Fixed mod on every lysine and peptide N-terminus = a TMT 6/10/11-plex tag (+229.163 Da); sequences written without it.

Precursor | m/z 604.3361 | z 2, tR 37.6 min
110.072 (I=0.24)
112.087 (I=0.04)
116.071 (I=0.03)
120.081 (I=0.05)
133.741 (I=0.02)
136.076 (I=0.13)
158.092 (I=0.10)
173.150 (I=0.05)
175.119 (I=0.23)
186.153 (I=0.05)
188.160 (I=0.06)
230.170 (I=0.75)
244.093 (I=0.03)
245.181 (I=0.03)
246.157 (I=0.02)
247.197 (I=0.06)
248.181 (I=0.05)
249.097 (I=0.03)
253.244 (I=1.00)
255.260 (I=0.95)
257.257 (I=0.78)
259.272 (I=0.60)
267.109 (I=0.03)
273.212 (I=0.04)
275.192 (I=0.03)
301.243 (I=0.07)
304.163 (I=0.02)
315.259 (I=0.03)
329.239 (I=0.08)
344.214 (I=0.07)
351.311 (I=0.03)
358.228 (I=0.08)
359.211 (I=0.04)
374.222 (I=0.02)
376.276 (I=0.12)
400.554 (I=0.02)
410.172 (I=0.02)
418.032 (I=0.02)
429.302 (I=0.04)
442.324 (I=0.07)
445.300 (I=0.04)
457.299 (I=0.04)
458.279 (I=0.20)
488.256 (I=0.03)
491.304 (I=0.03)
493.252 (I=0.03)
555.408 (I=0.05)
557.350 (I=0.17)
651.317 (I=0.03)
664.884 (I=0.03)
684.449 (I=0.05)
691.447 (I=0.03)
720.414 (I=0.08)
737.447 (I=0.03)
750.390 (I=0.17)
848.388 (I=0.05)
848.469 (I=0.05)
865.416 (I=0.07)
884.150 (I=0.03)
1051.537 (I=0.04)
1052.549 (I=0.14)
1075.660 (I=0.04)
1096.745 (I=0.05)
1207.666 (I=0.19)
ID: IDVYQNAR
Confidence: 99%
Modified residues: only the fixed ones
Chemical formula: C50[13C]4H87N14[15N]O16
Bond coverage: 7 of 7
Protein: Heat shock 70 kDa protein 14 (KIW84_058227, A0A9D4X5D0)
Protein positions: 252-259
Protein's organism: Pisum sativum
Stretches of unproven order: none
Explained peaks: 112.087 immonium R-NH3, 136.076 immonium Y, 158.092 y1-NH3, 175.119 y1, 230.170 whole tag, 246.157 y2, 315.259 a1, 458.279 b2, 488.256 y4, 557.350 b3, 651.317 y5, 720.414 b4, 750.390 y6, 848.388 y7-NH3, 848.469 b5, 865.416 y7, 1207.666 precursor

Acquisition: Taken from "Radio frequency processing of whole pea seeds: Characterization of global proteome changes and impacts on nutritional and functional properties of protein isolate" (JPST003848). Sample from Lathyrus oleraceus subsp. oleraceus. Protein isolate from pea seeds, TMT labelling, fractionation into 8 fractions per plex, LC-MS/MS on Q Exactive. Digestion: trypsin. Data acquired on Q Exactive.